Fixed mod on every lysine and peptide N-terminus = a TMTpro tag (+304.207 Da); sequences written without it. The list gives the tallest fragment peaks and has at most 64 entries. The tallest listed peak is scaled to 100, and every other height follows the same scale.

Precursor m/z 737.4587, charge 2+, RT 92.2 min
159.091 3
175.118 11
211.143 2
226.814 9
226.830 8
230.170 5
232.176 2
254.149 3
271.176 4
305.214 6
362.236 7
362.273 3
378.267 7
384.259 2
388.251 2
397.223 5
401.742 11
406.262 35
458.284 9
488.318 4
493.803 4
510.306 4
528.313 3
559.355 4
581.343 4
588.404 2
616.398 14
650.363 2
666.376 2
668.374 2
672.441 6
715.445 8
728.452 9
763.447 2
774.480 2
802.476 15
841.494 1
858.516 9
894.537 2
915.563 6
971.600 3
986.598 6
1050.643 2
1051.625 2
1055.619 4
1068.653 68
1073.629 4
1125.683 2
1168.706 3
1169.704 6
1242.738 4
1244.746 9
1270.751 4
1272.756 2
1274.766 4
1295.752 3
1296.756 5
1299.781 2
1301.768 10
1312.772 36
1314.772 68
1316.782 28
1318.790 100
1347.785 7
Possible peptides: {"TPLWLASLIR": "firm, 99%"}
Elemental formula: C64[13C]7H117N15[15N]2O16
Precursor mass error: -0.8 ppm
Matched intensity: 40%
Order not fixed by the main ion series: none
Interpreted peaks:
- imm. W, 159.09
- y1, 175.12
- y2-NH3, 271.18
- tag ion, 305.21
- a1, 378.27
- y3-NH3, 384.26
- internal PLW, 397.22
- b1, 406.26
- y4, 488.32
- internal PLWL, 510.31
- y5, 559.36
- internal PLWLA, 581.34
- a3, 588.40
- b3, 616.40
- internal PLWLAS, 668.37
- y6, 672.44
- p-H2O²⁺, 728.45
- a4, 774.48
- b4, 802.48
- y7-NH3, 841.49
- y7, 858.52
- b5, 915.56
- y8, 971.60
- b6, 986.60
- y9-H2O, 1050.64
- y9-NH3, 1051.63
- b7-H2O, 1055.62
- y9, 1068.65
- b7, 1073.63
- b8-H2O, 1168.71

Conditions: Digestion enzyme: trypsin. Note that the instrument was Orbitrap Fusion Lumos.